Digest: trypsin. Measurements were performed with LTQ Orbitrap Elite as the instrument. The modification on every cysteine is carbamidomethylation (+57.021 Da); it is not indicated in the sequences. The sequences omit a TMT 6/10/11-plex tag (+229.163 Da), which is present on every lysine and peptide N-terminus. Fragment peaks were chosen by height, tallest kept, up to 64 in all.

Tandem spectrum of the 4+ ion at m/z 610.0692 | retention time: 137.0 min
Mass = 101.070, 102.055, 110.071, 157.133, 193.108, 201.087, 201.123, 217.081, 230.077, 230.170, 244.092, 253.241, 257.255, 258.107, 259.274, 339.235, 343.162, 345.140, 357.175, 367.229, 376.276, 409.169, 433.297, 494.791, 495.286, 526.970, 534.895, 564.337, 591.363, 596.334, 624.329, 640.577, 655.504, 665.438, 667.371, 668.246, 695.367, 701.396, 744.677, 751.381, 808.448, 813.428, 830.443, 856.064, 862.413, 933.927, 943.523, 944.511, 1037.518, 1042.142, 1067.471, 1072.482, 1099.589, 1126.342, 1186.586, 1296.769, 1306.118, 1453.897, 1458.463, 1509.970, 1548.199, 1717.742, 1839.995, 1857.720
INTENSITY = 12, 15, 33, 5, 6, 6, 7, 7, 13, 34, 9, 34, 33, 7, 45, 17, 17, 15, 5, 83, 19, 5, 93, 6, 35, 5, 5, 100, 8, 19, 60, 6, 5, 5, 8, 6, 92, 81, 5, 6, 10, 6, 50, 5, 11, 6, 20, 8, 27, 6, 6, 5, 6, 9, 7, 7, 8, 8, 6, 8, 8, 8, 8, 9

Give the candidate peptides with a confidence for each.
HQEALNDLTDQLEHMGK
Confidence: 0.99

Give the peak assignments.
101.070 -> Q immonium, 102.055 -> E immonium, 110.071 -> H immonium, 201.087 -> int. EA, 217.081 -> int. TD, 230.077 -> int. ND, 230.170 -> intact tag, 244.092 -> int. DQ, 258.107 -> int. QE, 339.235 -> a_1, 343.162 -> int. LND, 345.140 -> int. TDQ, 357.175 -> int. DQL, 367.229 -> b_1, 376.276 -> y_1, 433.297 -> y_2, 495.286 -> b_2, 564.337 -> y_3, 596.334 -> a_3, 624.329 -> b_3, 667.371 -> a_4, 695.367 -> b_4, 701.396 -> y_4, 808.448 -> b_5, 830.443 -> y_5, 943.523 -> y_6, 1037.518 -> b_7

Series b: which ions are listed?
b1, b2, b3, b4, b5 and b7.